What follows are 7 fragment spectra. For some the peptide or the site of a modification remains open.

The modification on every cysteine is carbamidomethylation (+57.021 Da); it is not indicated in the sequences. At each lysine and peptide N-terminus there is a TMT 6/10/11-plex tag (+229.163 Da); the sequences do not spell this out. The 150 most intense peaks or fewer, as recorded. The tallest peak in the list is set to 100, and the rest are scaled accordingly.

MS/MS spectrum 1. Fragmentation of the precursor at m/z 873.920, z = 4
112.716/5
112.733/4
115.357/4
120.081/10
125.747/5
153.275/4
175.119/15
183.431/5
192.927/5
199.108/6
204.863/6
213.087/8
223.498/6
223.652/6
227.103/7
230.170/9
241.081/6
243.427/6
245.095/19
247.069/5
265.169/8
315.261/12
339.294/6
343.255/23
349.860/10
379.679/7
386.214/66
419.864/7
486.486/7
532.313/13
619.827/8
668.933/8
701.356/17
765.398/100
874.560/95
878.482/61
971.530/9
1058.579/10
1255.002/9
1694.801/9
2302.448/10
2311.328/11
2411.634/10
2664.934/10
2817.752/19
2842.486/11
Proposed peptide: SLGYDLPM(+15.99)VEEGEPDPEFEAILDTVDPNR 0.60 / something unlisted 0.40
Matched peaks:
| m/z | ion |
|---|---|
| 120.081 | imm(F) |
| 175.119 | y1 |
| 199.108 | internal EP-CO |
| 213.087 | internal PD |
| 227.103 | internal EP |
| 230.170 | cleaved tag |
| 245.095 | internal PM(+15.99) |
| 386.214 | y3 |
| 701.356 | y6 |
| 765.398 | b5 |
| 878.482 | b6 |
| 1058.579 | b8-CH4SO |

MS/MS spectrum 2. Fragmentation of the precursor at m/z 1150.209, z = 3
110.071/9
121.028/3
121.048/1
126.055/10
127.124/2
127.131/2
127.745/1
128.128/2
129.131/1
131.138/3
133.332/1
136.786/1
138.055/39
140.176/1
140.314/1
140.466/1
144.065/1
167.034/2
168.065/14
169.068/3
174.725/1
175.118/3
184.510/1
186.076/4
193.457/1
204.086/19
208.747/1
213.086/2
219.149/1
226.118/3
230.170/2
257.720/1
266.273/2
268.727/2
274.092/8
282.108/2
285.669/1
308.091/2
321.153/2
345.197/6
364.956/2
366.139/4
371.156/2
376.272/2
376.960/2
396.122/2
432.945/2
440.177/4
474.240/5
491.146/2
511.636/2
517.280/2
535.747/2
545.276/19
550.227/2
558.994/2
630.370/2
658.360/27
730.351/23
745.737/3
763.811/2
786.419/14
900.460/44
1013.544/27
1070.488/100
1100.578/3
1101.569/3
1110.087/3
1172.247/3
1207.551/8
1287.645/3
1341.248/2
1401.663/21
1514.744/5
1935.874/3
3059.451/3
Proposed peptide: DEALQNISADDLPDSASQAAHPQDSAFSYR 0.90
Share of listed intensity explained: 65% | Bonds covered: 14 of 29 | Taxon: Homo sapiens
Matched peaks:
| m/z | ion |
|---|---|
| 110.071 | imm(H) |
| 127.124 | reporter ion |
| 127.131 | reporter ion |
| 128.128 | reporter ion |
| 129.131 | reporter ion |
| 131.138 | reporter ion |
| 175.118 | y1 |
| 213.086 | internal PD |
| 226.118 | internal PQ |
| 230.170 | cleaved tag |
| 321.153 | y2-NH3 |
| 345.197 | b1 |
| 371.156 | internal PDSA |
| 474.240 | b2 |
| 517.280 | a3 |
| 535.747 | y9++ |
| 545.276 | b3 |
| 658.360 | b4 |
| 730.351 | y6 |
| 786.419 | b5 |
| 900.460 | b6 |
| 1013.544 | b7 |
| 1070.488 | y9 |
| 1100.578 | b8 |
| 1207.551 | y10 |
| 1401.663 | b11 |
| 1514.744 | b12 |

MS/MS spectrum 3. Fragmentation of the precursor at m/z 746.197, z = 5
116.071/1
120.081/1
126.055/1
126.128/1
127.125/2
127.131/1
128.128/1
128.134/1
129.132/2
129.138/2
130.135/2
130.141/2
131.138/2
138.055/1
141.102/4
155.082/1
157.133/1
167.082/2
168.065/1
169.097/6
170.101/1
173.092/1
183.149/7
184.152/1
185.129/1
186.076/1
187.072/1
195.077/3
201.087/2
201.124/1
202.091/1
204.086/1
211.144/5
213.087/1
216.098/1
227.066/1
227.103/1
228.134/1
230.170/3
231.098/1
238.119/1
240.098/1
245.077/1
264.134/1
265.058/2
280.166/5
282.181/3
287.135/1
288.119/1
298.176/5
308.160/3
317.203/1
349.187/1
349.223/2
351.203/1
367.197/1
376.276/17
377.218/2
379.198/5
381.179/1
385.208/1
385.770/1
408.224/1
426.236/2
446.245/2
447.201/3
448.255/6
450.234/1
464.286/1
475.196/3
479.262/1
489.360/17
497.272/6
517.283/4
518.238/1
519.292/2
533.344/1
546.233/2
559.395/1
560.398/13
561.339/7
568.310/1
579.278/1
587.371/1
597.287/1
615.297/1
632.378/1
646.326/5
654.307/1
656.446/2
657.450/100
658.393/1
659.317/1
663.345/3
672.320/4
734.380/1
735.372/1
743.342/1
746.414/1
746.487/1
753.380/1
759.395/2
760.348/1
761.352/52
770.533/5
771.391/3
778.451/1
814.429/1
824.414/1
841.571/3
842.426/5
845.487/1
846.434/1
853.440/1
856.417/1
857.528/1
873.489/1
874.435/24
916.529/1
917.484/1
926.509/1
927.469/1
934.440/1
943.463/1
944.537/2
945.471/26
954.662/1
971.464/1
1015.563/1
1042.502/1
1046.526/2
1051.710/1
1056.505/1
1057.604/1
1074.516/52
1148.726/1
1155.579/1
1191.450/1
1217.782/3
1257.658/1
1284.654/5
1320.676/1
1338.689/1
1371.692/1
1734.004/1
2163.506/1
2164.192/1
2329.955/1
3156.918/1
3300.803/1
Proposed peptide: SEAEDLAEPLSSTEGVAPLSQAPS(+79.97)PLAIPAIK 0.75 / SEAEDLAEPLSS(+79.97)TEGVAPLSQAPSPLAIPAIK 0.05 / something unlisted 0.20
Matched peaks, assuming the first:
| m/z | ion |
|---|---|
| 126.128 | reporter ion |
| 127.125 | reporter ion |
| 127.131 | reporter ion |
| 128.128 | reporter ion |
| 128.134 | reporter ion |
| 129.132 | reporter ion |
| 129.138 | reporter ion |
| 130.135 | reporter ion |
| 130.141 | reporter ion |
| 131.138 | reporter ion |
| 141.102 | internal AP-CO |
| 157.133 | internal LA-CO |
| 169.097 | internal AP |
| 170.101 | internal AP iso1 |
| 173.092 | internal EA-CO |
| 183.149 | internal PL-CO |
| 184.152 | internal PL-CO iso1 |
| 185.129 | internal LA |
| 187.072 | internal EG |
| 201.087 | internal EA |
| 201.124 | internal LS |
| 202.091 | internal EA iso1 |
| 211.144 | internal PL |
| 213.087 | internal TE-H2O |
| 216.098 | internal SQ |
| 227.066 | internal ED-H2O |
| 227.103 | internal EP |
| 228.134 | internal GVA |
| 230.170 | cleaved tag |
| 231.098 | internal TE |
| 245.077 | internal ED |
| 265.058 | internal PS(+79.97) |
| 280.166 | internal PLS-H2O |
| 282.181 | internal APL |
| 287.135 | internal SQA |
| 288.119 | internal TEG |
| 298.176 | internal PLS |
| 317.203 | b1 |
| 376.276 | y1 |
| 385.208 | internal PLSS |
| 385.770 | y5++ |
| 426.236 | internal PLSQ |
| 446.245 | b2 |
| 475.196 | internal PS(+79.97)PL |
| 489.360 | y2 |
| 497.272 | internal PLSQA |
| 517.283 | b3 |
| 546.233 | internal PS(+79.97)PLA |
| 560.398 | y3 |
| 615.297 | internal PLSSTE |
| 646.326 | b4 |
| 657.450 | y4 |
| 659.317 | internal PS(+79.97)PLAI |
| 743.342 | b5-H2O |
| 761.352 | b5 |
| 770.533 | y5 |
| 841.571 | y6 |
| 857.528 | y15-H3PO4++ |
| 874.435 | b6 |
| 917.484 | a7 |
| 927.469 | b7-H2O |
| 945.471 | b7 |
| 954.662 | y7 |
| 1046.526 | a8 |
| 1051.710 | y8 |
| 1056.505 | b8-H2O |
| 1074.516 | b8 |
| 1217.782 | y10-H3PO4 |
| 1284.654 | b10 |
| 1371.692 | b11 |

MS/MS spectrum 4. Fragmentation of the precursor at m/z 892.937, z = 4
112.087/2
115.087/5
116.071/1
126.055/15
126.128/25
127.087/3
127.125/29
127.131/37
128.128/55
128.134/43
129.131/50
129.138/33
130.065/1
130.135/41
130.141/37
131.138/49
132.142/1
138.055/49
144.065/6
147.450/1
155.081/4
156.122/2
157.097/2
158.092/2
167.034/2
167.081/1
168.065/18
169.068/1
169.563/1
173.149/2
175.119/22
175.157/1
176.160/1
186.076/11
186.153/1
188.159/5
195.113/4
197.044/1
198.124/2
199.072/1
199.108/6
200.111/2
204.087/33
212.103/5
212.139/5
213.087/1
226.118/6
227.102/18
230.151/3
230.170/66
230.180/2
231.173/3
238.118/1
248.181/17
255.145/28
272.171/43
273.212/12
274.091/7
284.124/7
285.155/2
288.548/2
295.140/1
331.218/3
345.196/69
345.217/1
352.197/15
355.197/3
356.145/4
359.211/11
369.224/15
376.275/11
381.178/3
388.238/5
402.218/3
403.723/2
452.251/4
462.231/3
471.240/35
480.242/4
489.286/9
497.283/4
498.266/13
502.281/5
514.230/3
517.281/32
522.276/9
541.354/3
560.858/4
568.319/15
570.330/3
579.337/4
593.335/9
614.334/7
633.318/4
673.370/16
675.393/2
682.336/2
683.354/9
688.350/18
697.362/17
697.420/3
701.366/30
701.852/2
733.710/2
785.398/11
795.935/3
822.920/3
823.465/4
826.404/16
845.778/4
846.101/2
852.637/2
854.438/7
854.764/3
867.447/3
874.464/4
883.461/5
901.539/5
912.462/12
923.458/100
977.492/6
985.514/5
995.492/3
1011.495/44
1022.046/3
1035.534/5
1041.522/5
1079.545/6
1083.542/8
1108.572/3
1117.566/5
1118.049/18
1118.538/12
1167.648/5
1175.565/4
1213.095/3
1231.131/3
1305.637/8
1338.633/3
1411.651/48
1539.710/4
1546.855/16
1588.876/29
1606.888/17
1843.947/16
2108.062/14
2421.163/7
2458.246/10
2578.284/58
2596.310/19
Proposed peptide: GTEPSPGGT(+79.97)PQPSRPVSPAGPPEGVPEEAQPPR 0.50 / GTEPSPGGTPQPSRPVS(+79.97)PAGPPEGVPEEAQPPR 0.35 / GTEPSPGGTPQPS(+79.97)RPVSPAGPPEGVPEEAQPPR 0.10
Taxon: Homo sapiens
Matched peaks, assuming the first:
| m/z | ion |
|---|---|
| 112.087 | imm(R-NH3) |
| 126.128 | reporter ion |
| 127.125 | reporter ion |
| 127.131 | reporter ion |
| 128.128 | reporter ion |
| 128.134 | reporter ion |
| 129.131 | reporter ion |
| 129.138 | reporter ion |
| 130.135 | reporter ion |
| 130.141 | reporter ion |
| 131.138 | reporter ion |
| 132.142 | reporter ion iso1 |
| 158.092 | y1-NH3 |
| 175.119 | y1 |
| 212.103 | internal PGG |
| 226.118 | internal PAG |
| 230.170 | cleaved tag |
| 231.173 | cleaved tag iso1 |
| 255.145 | y2-NH3 |
| 272.171 | y2 |
| 284.124 | internal PEG |
| 352.197 | y3-NH3 |
| 355.197 | internal VSPA |
| 356.145 | internal PEE |
| 369.224 | y3 |
| 381.178 | internal GPPE |
| 388.238 | b2 |
| 452.251 | internal PVSPA |
| 462.231 | y8++ |
| 480.242 | internal PPEGV |
| 489.286 | a3 |
| 497.283 | y4 |
| 517.281 | b3 |
| 568.319 | y5 |
| 614.334 | b4 |
| 673.370 | a5 |
| 683.354 | b5-H2O |
| 697.362 | y6 |
| 701.366 | b5 |
| 701.852 | y13++ |
| 826.404 | y7 |
| 912.462 | b8 |
| 923.458 | y8 |
| 995.492 | b9-H3PO4 |
| 1079.545 | y10 |
| 1117.566 | y22-NH3++ |
| 1305.637 | y12 |
| 1843.947 | b17-H3PO4 |
| 2458.246 | y24-H2O |

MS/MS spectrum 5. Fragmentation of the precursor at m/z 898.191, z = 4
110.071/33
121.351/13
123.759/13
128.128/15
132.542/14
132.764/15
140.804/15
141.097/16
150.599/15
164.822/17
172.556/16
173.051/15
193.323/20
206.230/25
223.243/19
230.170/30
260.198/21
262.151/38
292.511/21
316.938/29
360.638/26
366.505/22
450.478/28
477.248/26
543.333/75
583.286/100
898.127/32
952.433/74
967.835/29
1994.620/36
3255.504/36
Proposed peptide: ELAHTGDPDLTLSYLSMWLHQPYVESDSR 0.60 / something unlisted 0.40
Matched peaks:
| m/z | ion |
|---|---|
| 110.071 | imm(H) |
| 128.128 | reporter ion |
| 230.170 | cleaved tag |
| 262.151 | y2 |
| 477.248 | b7++ |
| 543.333 | b3 |
| 583.286 | b9++ |
| 952.433 | y8 |

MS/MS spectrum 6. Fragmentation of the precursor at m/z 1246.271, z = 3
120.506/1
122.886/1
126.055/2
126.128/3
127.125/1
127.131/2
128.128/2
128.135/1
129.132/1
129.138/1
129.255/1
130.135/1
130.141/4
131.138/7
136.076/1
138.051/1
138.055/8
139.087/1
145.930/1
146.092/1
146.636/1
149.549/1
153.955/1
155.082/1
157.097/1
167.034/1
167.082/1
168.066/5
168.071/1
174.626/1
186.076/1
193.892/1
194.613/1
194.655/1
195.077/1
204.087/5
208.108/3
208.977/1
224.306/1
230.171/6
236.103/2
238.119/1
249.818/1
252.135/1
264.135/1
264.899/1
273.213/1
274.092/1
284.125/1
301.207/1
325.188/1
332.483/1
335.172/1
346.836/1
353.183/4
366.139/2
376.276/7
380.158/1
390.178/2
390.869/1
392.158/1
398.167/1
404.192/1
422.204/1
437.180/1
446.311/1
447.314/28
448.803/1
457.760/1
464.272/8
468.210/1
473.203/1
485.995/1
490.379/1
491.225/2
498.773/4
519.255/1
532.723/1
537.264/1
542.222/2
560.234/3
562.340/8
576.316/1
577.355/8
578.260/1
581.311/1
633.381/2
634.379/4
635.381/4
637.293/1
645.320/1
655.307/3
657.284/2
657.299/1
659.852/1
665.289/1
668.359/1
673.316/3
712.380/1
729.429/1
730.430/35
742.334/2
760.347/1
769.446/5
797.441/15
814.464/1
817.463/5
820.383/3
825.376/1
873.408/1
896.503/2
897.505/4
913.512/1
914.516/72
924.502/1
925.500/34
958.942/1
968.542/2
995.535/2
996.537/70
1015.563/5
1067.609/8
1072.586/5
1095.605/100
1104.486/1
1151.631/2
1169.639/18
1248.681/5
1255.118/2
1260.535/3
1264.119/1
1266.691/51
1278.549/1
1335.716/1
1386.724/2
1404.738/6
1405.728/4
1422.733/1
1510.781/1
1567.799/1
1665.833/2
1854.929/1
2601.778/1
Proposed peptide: AYLGYQAVPSGSSGSLSTSSSSS(+79.97)PPGTPSPADAK 0.60 / AYLGYQAVPSGSSGSLSTS(+79.97)SSSSPPGTPSPADAK 0.05 / AYLGYQAVPSGSSGSLSTSS(+79.97)SSSPPGTPSPADAK 0.05 / AYLGYQAVPSGSSGSLSTSSS(+79.97)SSPPGTPSPADAK 0.05 / something unlisted 0.25
Matched peaks, assuming the first:
| m/z | ion |
|---|---|
| 126.128 | reporter ion |
| 127.125 | reporter ion |
| 127.131 | reporter ion |
| 128.128 | reporter ion |
| 128.135 | reporter ion |
| 129.132 | reporter ion |
| 129.138 | reporter ion |
| 130.135 | reporter ion |
| 130.141 | reporter ion |
| 131.138 | reporter ion |
| 136.076 | imm(Y) |
| 155.082 | internal PG |
| 230.171 | cleaved tag |
| 252.135 | internal PPG |
| 273.213 | a1 |
| 284.125 | internal PAD |
| 301.207 | b1 |
| 353.183 | internal PPGT |
| 376.276 | y1 |
| 447.314 | y2 |
| 457.760 | y7++ |
| 464.272 | b2 |
| 468.210 | internal PSPAD |
| 473.203 | internal PSGSSG |
| 537.264 | internal PPGTPS |
| 562.340 | y3 |
| 576.316 | y10-H2O++ |
| 577.355 | b3 |
| 633.381 | y4 |
| 634.379 | b4 |
| 668.359 | y12-H3PO4++ |
| 730.430 | y5 |
| 769.446 | a5 |
| 797.441 | b5 |
| 817.463 | y6 |
| 896.503 | y7-H2O |
| 897.505 | a6 |
| 914.516 | y7 |
| 925.500 | b6 |
| 968.542 | a7 |
| 996.537 | b7 |
| 1015.563 | y8 |
| 1067.609 | a8 |
| 1072.586 | y9 |
| 1095.605 | b8 |
| 1151.631 | y10-H2O |
| 1169.639 | y10 |
| 1248.681 | y11-H2O |
| 1266.691 | y11 |
| 1335.716 | y12-H3PO4 |
| 1422.733 | y13-H3PO4 |
| 1510.781 | b13 |
| 1567.799 | b14 |

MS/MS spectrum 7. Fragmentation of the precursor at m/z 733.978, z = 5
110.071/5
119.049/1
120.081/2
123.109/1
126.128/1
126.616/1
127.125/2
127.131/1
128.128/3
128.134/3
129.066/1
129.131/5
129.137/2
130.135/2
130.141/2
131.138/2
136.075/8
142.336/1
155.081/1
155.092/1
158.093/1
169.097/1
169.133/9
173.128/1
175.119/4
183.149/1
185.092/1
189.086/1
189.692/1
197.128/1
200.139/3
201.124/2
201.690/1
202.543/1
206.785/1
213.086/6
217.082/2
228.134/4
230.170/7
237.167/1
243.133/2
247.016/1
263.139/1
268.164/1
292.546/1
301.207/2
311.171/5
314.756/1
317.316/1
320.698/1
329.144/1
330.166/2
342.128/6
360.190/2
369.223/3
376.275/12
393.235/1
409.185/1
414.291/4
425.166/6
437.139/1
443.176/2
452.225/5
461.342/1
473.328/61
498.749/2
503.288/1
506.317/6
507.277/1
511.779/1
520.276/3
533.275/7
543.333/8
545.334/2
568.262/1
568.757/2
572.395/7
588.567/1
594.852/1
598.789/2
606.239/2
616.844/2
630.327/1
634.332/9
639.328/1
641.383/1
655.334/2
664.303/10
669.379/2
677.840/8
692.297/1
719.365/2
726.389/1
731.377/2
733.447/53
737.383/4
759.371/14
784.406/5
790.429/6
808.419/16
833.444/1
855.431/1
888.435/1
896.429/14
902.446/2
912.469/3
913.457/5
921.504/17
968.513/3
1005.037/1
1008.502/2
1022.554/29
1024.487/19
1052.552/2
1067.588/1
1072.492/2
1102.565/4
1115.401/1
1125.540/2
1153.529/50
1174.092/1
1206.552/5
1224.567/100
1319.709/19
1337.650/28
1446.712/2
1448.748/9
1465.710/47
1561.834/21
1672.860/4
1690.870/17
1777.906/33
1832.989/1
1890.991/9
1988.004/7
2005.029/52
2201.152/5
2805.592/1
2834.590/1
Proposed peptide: SSEPEHQEALQPVNLSELESIVTERPQFSR 0.99
Share of listed intensity explained: 62% | Bonds covered: 21 of 29 | Taxon: Homo sapiens
Matched peaks:
| m/z | ion |
|---|---|
| 110.071 | imm(H) |
| 120.081 | imm(F) |
| 126.128 | reporter ion |
| 127.125 | reporter ion |
| 127.131 | reporter ion |
| 128.128 | reporter ion |
| 128.134 | reporter ion |
| 129.131 | reporter ion |
| 129.137 | reporter ion |
| 130.135 | reporter ion |
| 130.141 | reporter ion |
| 131.138 | reporter ion |
| 158.093 | y1-NH3 |
| 169.133 | internal PV-CO |
| 173.128 | internal LS-CO |
| 175.119 | y1 |
| 189.086 | internal SE-CO |
| 197.128 | internal PV |
| 200.139 | internal NL-CO |
| 201.124 | internal LS |
| 217.082 | internal SE |
| 228.134 | internal NL |
| 230.170 | cleaved tag |
| 243.133 | internal EL |
| 311.171 | internal PVN |
| 329.144 | internal QEA |
| 330.166 | internal LSE |
| 443.176 | internal SEPE |
| 533.275 | b3 |
| 568.262 | b8-H2O++ |
| 568.757 | b8-NH3++ |
| 616.844 | y10++ |
| 630.327 | b4 |
| 634.332 | y5 |
| 692.297 | internal PEHQEA |
| 731.377 | a5 |
| 759.371 | b5 |
| 790.429 | y6 |
| 888.435 | b14++ |
| 896.429 | b6 |
| 902.446 | y7-NH3 |
| 1024.487 | b7 |
| 1052.552 | y18++ |
| 1102.565 | y9-NH3 |
| 1125.540 | a8 |
| 1153.529 | b8 |
| 1174.092 | b19++ |
| 1206.552 | b9-H2O |
| 1224.567 | b9 |
| 1319.709 | y11 |
| 1337.650 | b10 |
| 1448.748 | y12 |
| 1465.710 | b11 |
| 1561.834 | y13 |
| 1672.860 | y14-H2O |
| 1690.870 | y14 |
| 1777.906 | y15 |
| 1890.991 | y16 |
| 1988.004 | y17-NH3 |
| 2005.029 | y17 |
| 2201.152 | y19 |

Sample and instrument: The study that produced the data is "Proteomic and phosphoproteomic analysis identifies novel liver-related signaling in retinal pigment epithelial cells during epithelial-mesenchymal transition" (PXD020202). organism=Homo sapiens. Digested with trypsin. The instrument in this experiment was Q Exactive. Multiply charged fragments may be listed at their singly charged m/z, since the data were charge-deconvoluted.